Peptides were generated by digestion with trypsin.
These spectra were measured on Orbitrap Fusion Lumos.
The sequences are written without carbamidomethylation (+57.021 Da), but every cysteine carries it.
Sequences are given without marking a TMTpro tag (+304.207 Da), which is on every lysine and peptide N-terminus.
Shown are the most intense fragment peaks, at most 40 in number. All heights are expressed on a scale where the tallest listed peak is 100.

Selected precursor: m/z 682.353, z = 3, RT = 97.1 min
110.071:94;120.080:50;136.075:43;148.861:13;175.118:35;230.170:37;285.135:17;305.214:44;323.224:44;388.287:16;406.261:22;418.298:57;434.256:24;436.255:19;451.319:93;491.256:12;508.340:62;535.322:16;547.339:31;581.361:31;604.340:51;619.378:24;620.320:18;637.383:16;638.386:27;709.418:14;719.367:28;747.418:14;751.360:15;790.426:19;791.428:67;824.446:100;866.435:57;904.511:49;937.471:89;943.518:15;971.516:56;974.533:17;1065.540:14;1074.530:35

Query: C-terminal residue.
R = arginine.

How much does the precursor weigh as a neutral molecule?
With 1.00728 as the proton mass, (m/z − 1.00728) × 3 = 2044.037 Da.

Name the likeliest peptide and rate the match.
{"LYQDFHAFDLSGATR": "99%"}

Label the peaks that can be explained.
110.071 imm H, 120.080 imm F, 136.075 imm Y, 175.118 y1, 285.135 internal FH, 305.214 whole tag, 418.298 b1, 491.256 y5, 581.361 b2, 604.340 y6, 709.418 b3, 719.367 y7, 824.446 b4, 866.435 y8, 937.471 y9, 943.518 a5, 971.516 b5, 1074.530 y10